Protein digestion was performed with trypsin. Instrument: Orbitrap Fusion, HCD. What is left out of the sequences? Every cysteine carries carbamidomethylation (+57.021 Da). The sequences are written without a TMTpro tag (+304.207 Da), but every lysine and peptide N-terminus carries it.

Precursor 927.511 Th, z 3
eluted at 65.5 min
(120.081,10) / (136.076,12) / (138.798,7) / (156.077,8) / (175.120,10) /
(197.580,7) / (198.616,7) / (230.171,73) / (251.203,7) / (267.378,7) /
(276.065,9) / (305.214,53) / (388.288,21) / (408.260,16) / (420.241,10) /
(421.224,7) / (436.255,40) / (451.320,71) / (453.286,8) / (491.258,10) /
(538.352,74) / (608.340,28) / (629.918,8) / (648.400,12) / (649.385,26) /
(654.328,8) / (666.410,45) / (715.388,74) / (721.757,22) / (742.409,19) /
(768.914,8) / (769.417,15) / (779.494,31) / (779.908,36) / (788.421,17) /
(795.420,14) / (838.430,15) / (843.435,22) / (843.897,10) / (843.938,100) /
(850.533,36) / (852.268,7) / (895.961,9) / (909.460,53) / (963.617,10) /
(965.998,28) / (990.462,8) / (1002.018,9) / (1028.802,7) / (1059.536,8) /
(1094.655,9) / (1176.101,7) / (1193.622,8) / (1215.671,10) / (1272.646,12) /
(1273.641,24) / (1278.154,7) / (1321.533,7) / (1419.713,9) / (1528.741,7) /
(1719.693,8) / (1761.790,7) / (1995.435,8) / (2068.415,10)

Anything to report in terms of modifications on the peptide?
Negative.

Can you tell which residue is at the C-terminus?
K (lysine).

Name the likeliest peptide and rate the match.
MSMKEVDEQMLAIQSK (prob. 0.99)

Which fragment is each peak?
- y1, 451.320
- y2, 538.352
- y3, 666.410
- y4, 779.494
- y5, 850.533
- y6, 963.617
- y7, 1094.655
- b1, 436.255
- b3, 654.328
- b5, 1215.671
- b5^2, 608.340
- b7^2, 715.388
- b8^2, 779.908
- b9^2, 843.938
- b10^2, 909.460
- b11^2, 965.998
- y3-18, 648.400
- y3-17, 649.385
- a1, 408.260
- cleaved tag, 305.214